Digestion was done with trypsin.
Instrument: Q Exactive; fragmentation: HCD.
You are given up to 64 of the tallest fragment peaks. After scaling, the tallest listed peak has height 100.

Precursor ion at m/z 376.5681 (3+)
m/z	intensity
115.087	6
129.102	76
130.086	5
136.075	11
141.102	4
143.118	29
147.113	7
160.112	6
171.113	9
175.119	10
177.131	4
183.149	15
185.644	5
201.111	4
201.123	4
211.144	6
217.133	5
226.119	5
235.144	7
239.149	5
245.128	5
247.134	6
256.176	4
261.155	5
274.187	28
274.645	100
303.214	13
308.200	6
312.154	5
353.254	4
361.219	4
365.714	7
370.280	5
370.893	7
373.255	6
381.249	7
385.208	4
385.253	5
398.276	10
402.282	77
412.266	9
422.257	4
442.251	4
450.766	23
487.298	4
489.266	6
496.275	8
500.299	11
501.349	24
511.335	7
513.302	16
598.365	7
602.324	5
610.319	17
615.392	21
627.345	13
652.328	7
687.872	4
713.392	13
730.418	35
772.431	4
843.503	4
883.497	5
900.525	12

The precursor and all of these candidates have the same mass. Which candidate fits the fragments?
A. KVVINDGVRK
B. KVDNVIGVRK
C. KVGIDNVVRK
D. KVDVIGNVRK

C
Count the b and y ions that match: 6 for A, 6 for B, 16 for C and 6 for D.

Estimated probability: 0.99
Peak identities: {"y1-H2O": 129.102, "y1-NH3": 130.086, "internal GI-CO": 143.118, "y1": 147.113, "internal GI": 171.113, "b2-NH3": 211.144, "internal VR": 256.176, "y2": 303.214, "y5 2+": 308.200, "y6 2+": 365.714, "a4": 370.280, "precursor-NH3 3+": 370.893, "b4-NH3": 381.249, "internal VGID": 385.208, "y3-NH3": 385.253, "b4": 398.276, "y3": 402.282, "y7 2+": 422.257, "y8-NH3 2+": 442.251, "y8 2+": 450.766, "b5-NH3": 496.275, "y9 2+": 500.299, "y4": 501.349, "b5": 513.302, "y5-NH3": 598.365, "b6-NH3": 610.319, "y5": 615.392, "b6": 627.345, "y6-NH3": 713.392, "y6": 730.418, "y7": 843.503, "y8-NH3": 883.497, "y8": 900.525}